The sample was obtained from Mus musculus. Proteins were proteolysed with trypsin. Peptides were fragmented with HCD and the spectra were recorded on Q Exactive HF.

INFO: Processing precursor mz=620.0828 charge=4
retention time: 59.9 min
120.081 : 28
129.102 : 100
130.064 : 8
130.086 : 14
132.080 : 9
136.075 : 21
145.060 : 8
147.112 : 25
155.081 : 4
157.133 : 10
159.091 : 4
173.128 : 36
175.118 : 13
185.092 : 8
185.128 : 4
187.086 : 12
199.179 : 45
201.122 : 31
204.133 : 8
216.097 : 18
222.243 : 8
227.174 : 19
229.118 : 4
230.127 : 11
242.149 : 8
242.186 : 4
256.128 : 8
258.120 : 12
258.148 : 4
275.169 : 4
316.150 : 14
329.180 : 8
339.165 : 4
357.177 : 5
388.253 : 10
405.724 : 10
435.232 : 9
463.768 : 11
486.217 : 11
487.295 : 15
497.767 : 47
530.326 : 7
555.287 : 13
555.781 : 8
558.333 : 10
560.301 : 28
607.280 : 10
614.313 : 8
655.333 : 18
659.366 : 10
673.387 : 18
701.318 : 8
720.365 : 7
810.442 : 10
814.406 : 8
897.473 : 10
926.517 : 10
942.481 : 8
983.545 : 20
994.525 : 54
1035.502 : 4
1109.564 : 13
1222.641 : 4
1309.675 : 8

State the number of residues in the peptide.
It contains 24 residues.

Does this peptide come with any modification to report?
No, none.

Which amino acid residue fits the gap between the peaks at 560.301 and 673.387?
For a gap of 113.086, the match is leucine or isoleucine (L/I), with residue mass 113.084.

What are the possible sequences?
1. ILKPGTTESGALSLDPSHIGDLQK	confident

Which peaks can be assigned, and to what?
y(1)-18 129.102 | y(1)-17 130.086 | y(1) 147.112 | a(2) 199.179 | int(SGA) 216.097 | b(2) 227.174 | int(GAL) 242.149 | int(PGT) 256.128 | y(2) 275.169 | int(SLD) 316.150 | int(SGAL) 329.180 | int(DLQ) 357.177 | y(3) 388.253 | y(7)^2 405.724 | int(PSHI) 435.232 | int(PGTTE) 486.217 | y(9)^2 497.767 | y(5) 560.301 | int(PSHIGD) 607.280 | y(12)^2 655.333 | y(6) 673.387 | y(7) 810.442 | y(8) 897.473 | y(9) 994.525 | y(10) 1109.564 | y(11) 1222.641 | y(12) 1309.675

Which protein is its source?
FMR1-interacting protein NUFIP2 (Nufip2, Q5F2E7), residues 577 to 600.

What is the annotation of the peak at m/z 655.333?
The annotation at m/z 655.333 is y(12)^2, which stands for the last 12 residues (SLDPSHIGDLQK), charge 2+.

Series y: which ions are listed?
y1, y2, y3, y5, y6, y7, y8, y9, y10, y11 and y12.